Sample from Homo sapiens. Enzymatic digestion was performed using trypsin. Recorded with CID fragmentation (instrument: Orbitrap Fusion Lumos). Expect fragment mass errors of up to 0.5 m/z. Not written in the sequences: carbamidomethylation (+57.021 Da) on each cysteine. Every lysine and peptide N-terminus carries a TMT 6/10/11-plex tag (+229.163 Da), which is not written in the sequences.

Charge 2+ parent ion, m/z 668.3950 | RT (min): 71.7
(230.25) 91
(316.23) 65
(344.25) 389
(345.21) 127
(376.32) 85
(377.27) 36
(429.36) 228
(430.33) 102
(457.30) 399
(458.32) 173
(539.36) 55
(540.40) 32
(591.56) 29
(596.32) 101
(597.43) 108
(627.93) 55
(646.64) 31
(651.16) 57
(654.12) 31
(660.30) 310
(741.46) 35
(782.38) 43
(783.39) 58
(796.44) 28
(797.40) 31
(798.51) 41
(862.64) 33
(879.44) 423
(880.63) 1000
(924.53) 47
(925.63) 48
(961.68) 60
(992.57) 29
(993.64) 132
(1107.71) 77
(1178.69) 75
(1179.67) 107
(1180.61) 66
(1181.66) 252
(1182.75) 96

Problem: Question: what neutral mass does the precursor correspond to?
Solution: Result 1334.775 Da; calc: (m/z − 1.00728) × 2.

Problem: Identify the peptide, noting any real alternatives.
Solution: NLPWGYK
Match probability: 99%
Alternatives: none in contention

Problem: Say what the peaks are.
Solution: 316.23 (a1), 344.25 (b1), 376.32 (y1), 429.36 (a2), 457.30 (b2), 539.36 (y2), 596.32 (y3), 660.30 (p-NH3²⁺), 782.38 (y4), 797.40 (b5), 879.44 (y5), 992.57 (y6)